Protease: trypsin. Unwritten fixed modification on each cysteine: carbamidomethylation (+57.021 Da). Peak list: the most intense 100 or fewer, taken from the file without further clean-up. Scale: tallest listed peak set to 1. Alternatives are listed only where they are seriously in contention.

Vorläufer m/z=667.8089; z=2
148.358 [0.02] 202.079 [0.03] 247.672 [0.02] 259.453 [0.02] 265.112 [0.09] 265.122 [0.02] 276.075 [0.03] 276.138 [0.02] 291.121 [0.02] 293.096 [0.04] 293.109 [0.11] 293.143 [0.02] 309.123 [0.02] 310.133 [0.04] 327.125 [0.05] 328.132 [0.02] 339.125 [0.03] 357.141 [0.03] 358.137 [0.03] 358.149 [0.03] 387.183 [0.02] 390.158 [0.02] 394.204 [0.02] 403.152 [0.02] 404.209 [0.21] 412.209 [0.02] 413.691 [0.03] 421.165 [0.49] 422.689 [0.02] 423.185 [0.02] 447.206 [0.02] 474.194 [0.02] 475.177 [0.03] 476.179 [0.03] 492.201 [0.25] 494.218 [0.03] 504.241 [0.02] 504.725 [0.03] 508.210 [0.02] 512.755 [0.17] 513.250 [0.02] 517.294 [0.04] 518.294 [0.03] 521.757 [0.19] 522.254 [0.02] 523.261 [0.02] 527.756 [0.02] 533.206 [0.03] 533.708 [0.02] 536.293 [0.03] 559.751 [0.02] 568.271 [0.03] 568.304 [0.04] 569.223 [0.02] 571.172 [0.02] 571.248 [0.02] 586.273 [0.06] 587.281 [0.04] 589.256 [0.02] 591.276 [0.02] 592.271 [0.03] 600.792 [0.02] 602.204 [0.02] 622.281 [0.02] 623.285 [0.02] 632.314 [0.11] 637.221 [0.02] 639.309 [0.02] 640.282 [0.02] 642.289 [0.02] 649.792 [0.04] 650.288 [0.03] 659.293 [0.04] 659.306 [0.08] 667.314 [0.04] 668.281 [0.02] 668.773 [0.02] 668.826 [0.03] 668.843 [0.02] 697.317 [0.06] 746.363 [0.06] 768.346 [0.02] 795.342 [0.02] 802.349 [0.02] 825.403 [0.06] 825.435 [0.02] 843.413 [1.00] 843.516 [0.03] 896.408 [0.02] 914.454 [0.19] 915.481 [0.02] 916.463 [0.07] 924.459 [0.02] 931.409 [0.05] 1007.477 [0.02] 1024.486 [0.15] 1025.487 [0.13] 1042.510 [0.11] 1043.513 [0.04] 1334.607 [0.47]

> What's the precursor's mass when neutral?
It comes to 1333.603 Da, via (m/z − 1.00728) × 2.

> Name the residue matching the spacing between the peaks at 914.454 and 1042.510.
Peak-to-peak difference 128.056; matches glutamine (Q), residue mass 128.059.

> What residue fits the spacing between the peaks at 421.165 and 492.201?
The gap is 71.036, which matches alanine (A), residue mass 71.037.

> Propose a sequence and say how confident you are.
YEQAPNDIQEK
Confidence: 99%

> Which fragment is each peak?
265.12 (a2), 293.11 (b2), 327.13 (internal-PND), 328.13 (internal-PND iso1), 387.18 (y3-NH3), 403.15 (b3-H2O), 404.21 (y3), 413.69 (y7-NH3++), 421.17 (b3), 474.19 (b4-H2O), 475.18 (b4-NH3), 492.20 (b4), 512.76 (y9-H2O++), 517.29 (y4), 518.29 (y4 iso1), 521.76 (y9++), 522.25 (y9++ iso1), 568.27 (internal-PNDIQ), 571.25 (b5-H2O), 586.27 (y10++), 589.26 (b5), 632.31 (y5), 659.31 (precursor-NH3++), 746.36 (y6), 825.40 (y7-H2O), 843.41 (y7), 914.45 (y8), 931.41 (b8), 1024.49 (y9-H2O), 1025.49 (y9-H2O iso1), 1042.51 (y9), 1043.51 (y9 iso1), 1334.61 (precursor)

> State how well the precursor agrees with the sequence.
The theoretical value, m/z 667.8148, yields a relative error of -8.8 ppm.

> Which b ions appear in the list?
b2, b3, b4, b5 and b8.

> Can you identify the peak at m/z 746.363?
Peak at m/z 746.363, assigned y6: the last 6 residues (NDIQEK), charge 1+.